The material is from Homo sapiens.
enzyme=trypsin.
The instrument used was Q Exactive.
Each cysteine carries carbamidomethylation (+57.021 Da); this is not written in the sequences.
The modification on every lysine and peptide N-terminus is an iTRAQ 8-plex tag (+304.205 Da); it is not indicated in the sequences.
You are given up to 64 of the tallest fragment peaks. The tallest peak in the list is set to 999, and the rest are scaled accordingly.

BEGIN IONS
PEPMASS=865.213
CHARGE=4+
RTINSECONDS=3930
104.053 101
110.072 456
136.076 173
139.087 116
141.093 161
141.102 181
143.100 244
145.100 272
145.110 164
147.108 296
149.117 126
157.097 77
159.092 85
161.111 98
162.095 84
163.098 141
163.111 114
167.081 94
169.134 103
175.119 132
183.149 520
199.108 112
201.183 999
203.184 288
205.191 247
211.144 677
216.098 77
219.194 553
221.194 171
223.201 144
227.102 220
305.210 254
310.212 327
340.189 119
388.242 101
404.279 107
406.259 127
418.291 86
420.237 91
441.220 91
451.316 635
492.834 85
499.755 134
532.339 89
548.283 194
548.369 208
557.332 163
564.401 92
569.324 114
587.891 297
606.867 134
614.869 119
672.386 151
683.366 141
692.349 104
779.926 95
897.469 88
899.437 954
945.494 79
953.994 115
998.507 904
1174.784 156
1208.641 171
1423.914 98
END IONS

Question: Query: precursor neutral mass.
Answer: 3456.823 Da, the result of (m/z minus 1.00728) times 4.

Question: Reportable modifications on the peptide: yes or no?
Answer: No, none to report.

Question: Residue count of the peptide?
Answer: It has 22 residues.

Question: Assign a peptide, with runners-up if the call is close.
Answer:
  TYNTDVPLVLMNSFNTDEDTKK 99%

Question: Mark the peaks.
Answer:
| m/z | ion |
|---|---|
| 104.053 | imm M |
| 136.076 | imm Y |
| 305.210 | whole tag |
| 310.212 | internal-VPL |
| 406.259 | b1+ |
| 451.316 | y1+ |
| 492.834 | y3++ |
| 569.324 | b2+ |
| 614.869 | y5++ |
| 672.386 | y6++ |
| 683.366 | b3+ |
| 779.926 | y8++ |
| 899.437 | b5+ |
| 953.994 | y11++ |
| 998.507 | b6+ |
| 1208.641 | b8+ |